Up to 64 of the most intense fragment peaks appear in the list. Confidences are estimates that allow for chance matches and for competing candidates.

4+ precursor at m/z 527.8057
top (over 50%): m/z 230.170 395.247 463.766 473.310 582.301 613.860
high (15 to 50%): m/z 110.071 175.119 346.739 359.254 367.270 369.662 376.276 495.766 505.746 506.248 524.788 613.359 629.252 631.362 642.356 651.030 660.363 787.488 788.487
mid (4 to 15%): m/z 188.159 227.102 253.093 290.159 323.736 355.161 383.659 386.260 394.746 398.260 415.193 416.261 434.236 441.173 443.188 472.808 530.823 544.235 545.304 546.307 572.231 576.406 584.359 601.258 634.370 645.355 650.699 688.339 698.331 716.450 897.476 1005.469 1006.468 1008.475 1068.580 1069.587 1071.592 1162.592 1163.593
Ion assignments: y1 +K(tmt) 376.276, y2(2+) +K(tmt) 367.270, y4(2+) +PD 473.310, y5(2+) +D 530.823, y8(2+) +GSD 660.363, b3(2+) +(tmt)-SK(tmt)N(deam) 395.247, b6(2+) +GSD 524.788, b7 +D 1163.593, b7(2+) 582.301, b9(2+) +PD 688.339, cleaved tag 230.170
Assignment: (tmt)-SK(tmt)N(deam)GSDDPDK(tmt)K(tmt)
Confidence: almost certain
Mods: a TMT 6/10/11-plex tag on the N-terminus, a TMT 6/10/11-plex tag on K2, deamidation on N3, a TMT 6/10/11-plex tag on K10 and a TMT 6/10/11-plex tag on K11; Molecular formula: C79[13C]16H158N18[15N]4O30; Calculated monoisotopic mass: 2107.1932 Da; Explained intensity: 37%; Cleavages seen: 5 of 10; Order not fixed by the main ion series: S1-N3, G4-D6, P8-D9

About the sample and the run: The sample under study is from Sus scrofa domesticus. Recorded for this sample: material: lung tissue; tmt mix: control and hydrogen sulfide inhalation lung samples; fraction: fraction 4. The protease used was trypsin. Fragmentation was carried out by HCD, with Orbitrap Fusion Lumos as the instrument.